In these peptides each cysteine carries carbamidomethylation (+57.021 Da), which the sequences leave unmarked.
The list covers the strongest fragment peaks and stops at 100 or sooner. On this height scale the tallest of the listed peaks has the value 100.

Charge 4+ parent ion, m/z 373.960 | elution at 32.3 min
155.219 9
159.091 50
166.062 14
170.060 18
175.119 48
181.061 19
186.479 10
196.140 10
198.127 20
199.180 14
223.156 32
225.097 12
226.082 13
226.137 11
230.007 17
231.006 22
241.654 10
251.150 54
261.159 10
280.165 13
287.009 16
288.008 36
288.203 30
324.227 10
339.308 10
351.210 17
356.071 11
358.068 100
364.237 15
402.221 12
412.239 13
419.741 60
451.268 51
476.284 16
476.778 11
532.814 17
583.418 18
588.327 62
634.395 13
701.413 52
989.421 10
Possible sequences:
1. QNWLIHLHYIR [very high]
Elemental formula: C71H105N21O15 | Calculated mass: 1491.8099 Da | Backbone bonds with an ion: 8 of 10 | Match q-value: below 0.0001 | Organism: Homo sapiens
Peak annotations: [(159.091, "Imm-W"), (175.119, "y1"), (223.156, "internal-IH-CO"), (225.097, "b2-H2O"), (226.082, "b2-NH3"), (226.137, "y3²⁺"), (251.150, "internal-IH"), (280.165, "y6³⁺"), (288.203, "y2"), (351.210, "y5²⁺"), (364.237, "internal-LIH"), (419.741, "y6²⁺"), (451.268, "y3"), (476.284, "y7²⁺"), (532.814, "y8²⁺"), (588.327, "y4"), (701.413, "y5")]

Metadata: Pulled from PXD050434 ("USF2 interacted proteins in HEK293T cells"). Organism(s): Homo sapiens. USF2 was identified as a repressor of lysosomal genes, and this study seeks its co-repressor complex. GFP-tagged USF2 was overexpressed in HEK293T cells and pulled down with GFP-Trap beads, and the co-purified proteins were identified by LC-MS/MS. Sample details: strain: HEK293T; material: cells; genotype: overexpression of GFP-USF2; treatment: GFP-Trap pull-down (bait GFP-USF2); extract: GFP-Trap eluate. The peptides result from digestion with trypsin. Instrument: Orbitrap Exploris 240, HCD.